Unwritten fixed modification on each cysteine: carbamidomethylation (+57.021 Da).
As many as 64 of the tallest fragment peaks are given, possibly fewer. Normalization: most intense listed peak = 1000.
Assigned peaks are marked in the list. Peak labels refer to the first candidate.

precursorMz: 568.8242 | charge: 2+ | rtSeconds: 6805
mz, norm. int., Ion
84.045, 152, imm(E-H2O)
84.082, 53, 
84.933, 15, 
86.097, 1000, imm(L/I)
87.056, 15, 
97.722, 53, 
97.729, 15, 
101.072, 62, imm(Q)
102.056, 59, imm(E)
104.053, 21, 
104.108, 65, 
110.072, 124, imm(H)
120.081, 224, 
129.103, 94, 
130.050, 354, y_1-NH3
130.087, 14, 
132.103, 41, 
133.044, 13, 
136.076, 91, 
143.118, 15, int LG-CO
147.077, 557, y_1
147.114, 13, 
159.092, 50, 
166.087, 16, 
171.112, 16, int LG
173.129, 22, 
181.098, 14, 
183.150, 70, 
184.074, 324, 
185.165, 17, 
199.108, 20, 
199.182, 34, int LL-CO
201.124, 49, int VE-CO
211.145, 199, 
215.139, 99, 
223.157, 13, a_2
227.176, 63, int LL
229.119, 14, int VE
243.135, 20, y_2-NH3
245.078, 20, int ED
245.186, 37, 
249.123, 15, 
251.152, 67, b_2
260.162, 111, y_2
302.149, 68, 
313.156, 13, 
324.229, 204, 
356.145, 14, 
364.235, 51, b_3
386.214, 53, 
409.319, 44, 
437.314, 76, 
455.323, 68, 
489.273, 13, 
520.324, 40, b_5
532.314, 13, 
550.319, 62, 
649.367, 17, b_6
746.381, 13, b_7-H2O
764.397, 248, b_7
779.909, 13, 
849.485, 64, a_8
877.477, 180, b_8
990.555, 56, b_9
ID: HLLGVEDLLQ (confident, 99%)
Mods: none
Formula: C51H85N13O16
Theoretical neutral mass: 1135.6237 Da
Bond coverage: 7 of 9
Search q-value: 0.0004
Protein: Spectrin beta chain (NEMVEDRAFT_v1g165235, A7S1C0)
Position in protein: 528-537
Taxon: Nematostella vectensis
Cleavage: one end was not made by the enzyme

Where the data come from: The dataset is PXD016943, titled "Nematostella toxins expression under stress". The sample originates from Nematostella vectensis. Sample conditions: material: whole polyps (3 females pooled); strain: North Carolina population; treatment: control (20 °C, normal conditions). Proteins were cut into peptides with trypsin. Instrument: Q Exactive, HCD.